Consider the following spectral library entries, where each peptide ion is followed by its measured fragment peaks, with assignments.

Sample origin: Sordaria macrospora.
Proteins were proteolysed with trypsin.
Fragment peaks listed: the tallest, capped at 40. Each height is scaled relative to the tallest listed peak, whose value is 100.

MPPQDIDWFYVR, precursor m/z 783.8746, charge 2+
115.086	3	?
126.054	1	?
136.075	2	immonium Y
159.091	1	immonium W
173.111	1	?
175.119	10	y1+
181.097	10	?
201.105	26	a2+
226.119	9	?
229.100	11	b2+
274.186	1	y2+
301.791	3	?
323.169	4	int(PPQ)
326.153	3	b3+
341.143	8	int(PQD)
437.248	4	y3+
438.198	7	int(PPQD)
454.222	1	?
569.252	2	int(PQDID)
584.317	4	y4+
661.809	2	?
666.303	5	int(PPQDID)
669.826	2	y10++
670.327	18	?
718.351	6	y11++
718.854	64	?
770.395	26	y5+
885.426	12	y6+
998.518	7	y7+
999.503	13	?
1113.533	17	y8+
1114.536	19	y8+ iso1
1224.559	2	y9-NH3+
1225.590	6	?
1241.592	1	y9+
1242.596	13	?
1338.655	18	y10+
1339.653	100	?
1340.629	2	?
1436.672	5	?
Probability correct: 99%

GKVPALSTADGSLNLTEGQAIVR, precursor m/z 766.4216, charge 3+
169.097	9	b2-NH3+
173.091	4	int(TA)
175.119	11	y1+
183.113	2	b4-NH3++
183.149	2	?
186.124	16	b2+
196.673	2	?
200.140	5	int(LN-CO)
215.138	3	int(LT)
228.134	6	int(LN)
235.143	3	?
267.182	7	b3-H2O+
274.188	9	y2+
282.180	8	int(PAL)
285.191	12	b3+
387.272	6	y3+
458.309	9	y4+
566.367	6	b6+
586.362	5	y5+
643.388	59	y6+
656.322	5	?
754.415	4	y7-H2O+
755.396	4	?
772.432	57	y7+
873.479	100	y8+
940.511	2	b10+
986.561	21	y9+
1018.535	6	?
1027.500	5	?
1066.549	6	b12-H2O+
1067.539	4	b12-NH3+
1083.581	6	y10-NH3+
1084.568	8	b12+
1100.605	29	y10+
1119.559	2	?
1179.618	2	?
1197.637	8	b13+
1311.654	4	?
1312.675	5	?
1777.961	4	?
Probability correct: 99%